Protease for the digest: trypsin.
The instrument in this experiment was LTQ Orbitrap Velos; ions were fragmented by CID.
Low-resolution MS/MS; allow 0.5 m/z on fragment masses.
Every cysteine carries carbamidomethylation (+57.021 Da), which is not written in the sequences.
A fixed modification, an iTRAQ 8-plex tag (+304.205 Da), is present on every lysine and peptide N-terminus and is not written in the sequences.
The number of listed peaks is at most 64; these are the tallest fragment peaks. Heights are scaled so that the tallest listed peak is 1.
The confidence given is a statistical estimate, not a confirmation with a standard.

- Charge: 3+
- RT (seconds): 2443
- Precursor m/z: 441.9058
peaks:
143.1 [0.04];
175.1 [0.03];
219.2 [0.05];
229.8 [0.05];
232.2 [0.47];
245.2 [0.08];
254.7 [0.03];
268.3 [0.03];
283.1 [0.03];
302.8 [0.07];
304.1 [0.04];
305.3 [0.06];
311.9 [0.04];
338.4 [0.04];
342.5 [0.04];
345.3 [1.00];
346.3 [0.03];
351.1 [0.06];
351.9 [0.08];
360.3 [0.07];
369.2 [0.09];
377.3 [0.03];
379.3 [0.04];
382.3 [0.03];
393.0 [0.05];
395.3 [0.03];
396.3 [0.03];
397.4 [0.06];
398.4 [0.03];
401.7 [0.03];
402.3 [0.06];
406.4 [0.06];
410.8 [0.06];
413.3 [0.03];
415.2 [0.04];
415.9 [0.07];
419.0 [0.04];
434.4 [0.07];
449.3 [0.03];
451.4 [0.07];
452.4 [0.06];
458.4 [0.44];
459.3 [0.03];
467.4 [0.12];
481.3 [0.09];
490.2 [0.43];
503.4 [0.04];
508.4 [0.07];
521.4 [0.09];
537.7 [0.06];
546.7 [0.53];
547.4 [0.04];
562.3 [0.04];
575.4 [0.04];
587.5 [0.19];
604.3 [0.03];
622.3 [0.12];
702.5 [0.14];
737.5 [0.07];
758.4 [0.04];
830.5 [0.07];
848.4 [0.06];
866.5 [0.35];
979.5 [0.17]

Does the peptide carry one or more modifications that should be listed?
No, none.

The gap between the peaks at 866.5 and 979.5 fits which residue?
The residue mass of leucine or isoleucine (L/I) is 113.1, which matches the gap of 113.0.

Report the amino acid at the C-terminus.
R (arginine).

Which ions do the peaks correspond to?
175.1: y1 +R
232.2: y2 +G
345.3: y3 +L
458.4: y4 +I
229.8: y4 2+
587.5: y5 +E
702.5: y6 +D
351.9: y6 2+
402.3: y7 2+ +T
434.4: b1 +E
521.4: b2 +S
622.3: b3 +T
737.5: b4 +D
369.2: b4 2+
866.5: b5 +E
979.5: b6 +I
490.2: b6 2+
546.7: b7 2+ +L
575.4: b8 2+ +G
503.4: b2-H2O
481.3: b6-H2O 2+
406.4: a1
459.3: y4 M+1

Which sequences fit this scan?
ESTDEILGR
Confidence: 99%

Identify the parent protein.
Rab3 GTPase-activating protein catalytic subunit (Fragments) (Rab3gap1, P69735, Rattus norvegicus), residues 134 to 142 (shared; other genes: 1).

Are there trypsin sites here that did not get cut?
None present.